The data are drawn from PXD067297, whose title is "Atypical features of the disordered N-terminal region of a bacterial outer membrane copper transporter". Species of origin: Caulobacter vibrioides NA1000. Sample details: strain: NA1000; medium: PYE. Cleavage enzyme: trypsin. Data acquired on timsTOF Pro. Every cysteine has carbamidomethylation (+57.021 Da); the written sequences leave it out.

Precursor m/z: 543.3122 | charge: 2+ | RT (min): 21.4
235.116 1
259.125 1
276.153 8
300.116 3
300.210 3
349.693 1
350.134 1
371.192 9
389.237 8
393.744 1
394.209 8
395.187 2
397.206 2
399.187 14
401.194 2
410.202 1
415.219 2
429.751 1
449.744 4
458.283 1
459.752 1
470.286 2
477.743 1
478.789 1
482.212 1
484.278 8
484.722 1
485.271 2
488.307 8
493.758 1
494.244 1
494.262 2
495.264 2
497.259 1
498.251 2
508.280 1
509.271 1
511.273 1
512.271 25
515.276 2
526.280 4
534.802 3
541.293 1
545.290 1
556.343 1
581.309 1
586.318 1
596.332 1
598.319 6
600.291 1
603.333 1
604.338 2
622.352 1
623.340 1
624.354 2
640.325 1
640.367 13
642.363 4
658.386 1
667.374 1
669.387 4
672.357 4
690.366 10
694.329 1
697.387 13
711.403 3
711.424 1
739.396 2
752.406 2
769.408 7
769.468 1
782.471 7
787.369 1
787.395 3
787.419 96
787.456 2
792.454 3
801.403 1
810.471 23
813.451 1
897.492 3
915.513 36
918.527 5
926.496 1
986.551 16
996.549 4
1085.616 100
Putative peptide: VAKPSDVLKE (prob. 99%)
PTMs: none
Formula: C48H84N12O16
Error: -2.7 ppm
Matched intensity: 79%
Bond coverage: 8 of 9
Measured neutral mass: 1084.610 Da
Peptide ends: one end was not made by the enzyme
Peaks accounted for: y2 (276.15), y3 (389.24), y4 (488.31), y5 (603.33), y6 (690.37), y7 (787.42), y7^2 (394.21), y8 (915.51), y9 (986.55), b6 (598.32), b7 (697.39), b8 (810.47), y2-NH3 (259.13), y6-H2O (672.36), y7-H2O (769.41), y8-NH3^2 (449.74), b8-H2O (792.45), a7 (669.39), a8 (782.47), precursor-NH3^2 (534.80), precursor (1085.62), int. PSD (300.12), int. PSDV (399.19), int. SDVL (415.22), int. PSDVL (512.27), int. PSDVLK (640.37)